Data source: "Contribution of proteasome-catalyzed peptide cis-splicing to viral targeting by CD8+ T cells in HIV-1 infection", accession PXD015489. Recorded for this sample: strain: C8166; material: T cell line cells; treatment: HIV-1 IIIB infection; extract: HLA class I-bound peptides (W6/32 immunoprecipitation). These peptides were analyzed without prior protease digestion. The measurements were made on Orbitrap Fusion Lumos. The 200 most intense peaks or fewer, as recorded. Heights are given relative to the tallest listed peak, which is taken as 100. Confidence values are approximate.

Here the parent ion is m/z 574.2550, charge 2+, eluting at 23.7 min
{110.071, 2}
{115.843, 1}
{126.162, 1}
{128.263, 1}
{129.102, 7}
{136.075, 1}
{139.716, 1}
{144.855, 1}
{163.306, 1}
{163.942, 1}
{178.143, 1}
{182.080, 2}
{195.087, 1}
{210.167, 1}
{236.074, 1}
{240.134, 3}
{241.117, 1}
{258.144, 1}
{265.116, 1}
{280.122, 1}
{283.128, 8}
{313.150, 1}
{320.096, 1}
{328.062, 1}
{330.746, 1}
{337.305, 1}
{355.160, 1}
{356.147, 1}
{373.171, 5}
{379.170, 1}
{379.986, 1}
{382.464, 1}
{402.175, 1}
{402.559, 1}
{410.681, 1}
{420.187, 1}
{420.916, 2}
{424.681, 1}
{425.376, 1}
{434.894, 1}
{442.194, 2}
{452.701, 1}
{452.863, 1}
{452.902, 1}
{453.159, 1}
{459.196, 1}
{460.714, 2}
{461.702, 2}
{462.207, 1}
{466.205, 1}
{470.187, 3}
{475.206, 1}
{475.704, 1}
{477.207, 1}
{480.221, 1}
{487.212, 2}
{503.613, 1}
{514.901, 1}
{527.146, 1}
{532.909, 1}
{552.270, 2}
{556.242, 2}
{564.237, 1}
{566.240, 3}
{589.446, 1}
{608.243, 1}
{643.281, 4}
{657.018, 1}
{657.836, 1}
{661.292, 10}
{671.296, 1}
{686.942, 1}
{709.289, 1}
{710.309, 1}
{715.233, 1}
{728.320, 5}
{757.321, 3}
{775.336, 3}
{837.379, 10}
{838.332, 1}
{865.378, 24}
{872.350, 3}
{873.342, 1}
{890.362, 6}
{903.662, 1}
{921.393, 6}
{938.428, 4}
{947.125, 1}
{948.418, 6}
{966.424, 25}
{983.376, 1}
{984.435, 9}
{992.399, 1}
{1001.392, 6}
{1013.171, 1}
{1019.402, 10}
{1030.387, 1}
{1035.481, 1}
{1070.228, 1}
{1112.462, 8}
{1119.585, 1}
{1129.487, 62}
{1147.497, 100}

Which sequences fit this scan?
KEDNPSGHTY
Conf.: 99%

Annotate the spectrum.
y1 = 182.080, y2 = 283.128, y3 = 420.187, y4 = 477.207, y5 = 564.237, y6 = 661.292, y7 = 775.336, y8 = 890.362, y9 = 1019.402, b2 = 258.144, b3 = 373.171, b4 = 487.212, b6 = 671.296, b7 = 728.320, b8 = 865.378, b9 = 966.424, y2-H2O = 265.116, y3-H2O = 402.175, y4-H2O = 459.196, y6-H2O = 643.281, y7-H2O = 757.321, y7-H2O^2 = 379.170, y8-H2O = 872.350, y8-NH3 = 873.342, y9-H2O = 1001.392, b2-H2O = 240.134, b2-NH3 = 241.117, b3-H2O = 355.160, b3-NH3 = 356.147, b4-NH3 = 470.187, b7-H2O = 710.309, b8-NH3^2 = 424.681, b9-H2O = 948.418, b9-NH3^2 = 475.206, a8 = 837.379, a9 = 938.428, precursor = 1147.497, PSGHT internal = 480.221, H immonium = 110.071, Y immonium = 136.075

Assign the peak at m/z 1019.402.
m/z 1019.402: y9, the last 9 residues (EDNPSGHTY), charge 1+.